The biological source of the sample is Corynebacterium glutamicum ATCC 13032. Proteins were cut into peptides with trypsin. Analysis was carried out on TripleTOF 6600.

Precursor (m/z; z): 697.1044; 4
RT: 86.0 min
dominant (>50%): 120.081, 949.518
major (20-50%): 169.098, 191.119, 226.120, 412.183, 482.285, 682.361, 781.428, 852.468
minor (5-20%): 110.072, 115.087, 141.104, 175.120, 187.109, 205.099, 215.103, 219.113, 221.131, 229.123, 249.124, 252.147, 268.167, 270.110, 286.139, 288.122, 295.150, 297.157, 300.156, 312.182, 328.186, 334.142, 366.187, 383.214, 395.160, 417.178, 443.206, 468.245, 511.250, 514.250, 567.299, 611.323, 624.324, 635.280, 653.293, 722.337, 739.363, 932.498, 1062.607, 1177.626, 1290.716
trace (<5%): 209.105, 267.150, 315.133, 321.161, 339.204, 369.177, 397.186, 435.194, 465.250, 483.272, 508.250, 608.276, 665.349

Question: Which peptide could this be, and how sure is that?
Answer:
#1 AFFGETFANPQADVLDIPAVAEVAHR (firm)

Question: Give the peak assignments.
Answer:
mz,ion
110.072,H immonium
120.081,F immonium
141.104,int. PA-CO
169.098,int. PA
175.120,y1
187.109,int. DV-CO
191.119,a2
205.099,int. FG
209.105,int. AH
215.103,int. DV
219.113,b2
226.120,int. PQ
249.124,int. TF
268.167,int. PAV
286.139,int. ADV
295.150,y2-NH3
297.157,y5-H2O(2+)
300.156,int. VAE
312.182,y2
328.186,int. DVL
334.142,int. FGE
339.204,int. PAVA
366.187,b3
383.214,y3
412.183,int. PQAD
465.250,y4-NH3
468.245,int. PAVAE
482.285,y4
511.250,int. PQADV
611.323,y5
635.280,b6-H2O
653.293,b6
665.349,y6-NH3
682.361,y6
781.428,y7
852.468,y8
932.498,y9-NH3
949.518,y9
1062.607,y10
1177.626,y11
1290.716,y12

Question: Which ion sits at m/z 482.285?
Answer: The ion at m/z 482.285 is y4, corresponding to the last 4 residues (VAHR), charge 1+.

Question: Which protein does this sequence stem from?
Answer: O-acetyl-L-homoserine sulfhydrylase (metY, Q79VI4), residues 158 to 183.

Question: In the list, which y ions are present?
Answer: y1, y2, y3, y4, y5, y6, y7, y8, y9, y10, y11 and y12.

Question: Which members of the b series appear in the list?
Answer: b2, b3 and b6.